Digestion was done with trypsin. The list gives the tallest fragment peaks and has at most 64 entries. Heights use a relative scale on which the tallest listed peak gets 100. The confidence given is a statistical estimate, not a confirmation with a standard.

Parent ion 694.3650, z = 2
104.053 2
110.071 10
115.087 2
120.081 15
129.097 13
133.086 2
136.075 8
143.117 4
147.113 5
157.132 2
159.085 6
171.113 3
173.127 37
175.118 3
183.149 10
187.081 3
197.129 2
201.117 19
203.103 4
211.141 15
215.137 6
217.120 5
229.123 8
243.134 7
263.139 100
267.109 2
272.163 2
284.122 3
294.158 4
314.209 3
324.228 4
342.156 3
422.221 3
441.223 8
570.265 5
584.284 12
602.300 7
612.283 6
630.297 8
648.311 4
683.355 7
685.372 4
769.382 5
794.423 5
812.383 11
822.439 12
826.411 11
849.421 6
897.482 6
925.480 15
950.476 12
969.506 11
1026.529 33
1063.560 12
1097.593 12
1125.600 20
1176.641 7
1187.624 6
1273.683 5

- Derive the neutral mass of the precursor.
  The neutral mass is 1386.715 Da, from (m/z − 1.00728) × 2.

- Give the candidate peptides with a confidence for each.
  SIIELEHFGVPF [very strong, 99%]

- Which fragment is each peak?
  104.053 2 ?
110.071 10 immonium H
115.087 2 ?
120.081 15 immonium F
129.097 13 ?
133.086 2 ?
136.075 8 ?
143.117 4 ?
147.113 5 ?
157.132 2 ?
159.085 6 ?
171.113 3 ?
173.127 37 a2+
175.118 3 ?
183.149 10 ?
187.081 3 ?
197.129 2 int. VP
201.117 19 ?
203.103 4 ?
211.141 15 ?
215.137 6 ?
217.120 5 ?
229.123 8 ?
243.134 7 int. IE
263.139 100 y2+
267.109 2 int. EH
272.163 2 ?
284.122 3 ?
294.158 4 ?
314.209 3 b3+
324.228 4 ?
342.156 3 int. HFG
422.221 3 ?
441.223 8 int. HFGV
570.265 5 ?
584.284 12 ?
602.300 7 ?
612.283 6 ?
630.297 8 ?
648.311 4 ?
683.355 7 ?
685.372 4 b6+
769.382 5 ?
794.423 5 ?
812.383 11 ?
822.439 12 b7+
826.411 11 ?
849.421 6 ?
897.482 6 ?
925.480 15 ?
950.476 12 ?
969.506 11 b8+
1026.529 33 b9+
1063.560 12 ?
1097.593 12 ?
1125.600 20 b10+
1176.641 7 ?
1187.624 6 y10+
1273.683 5 ?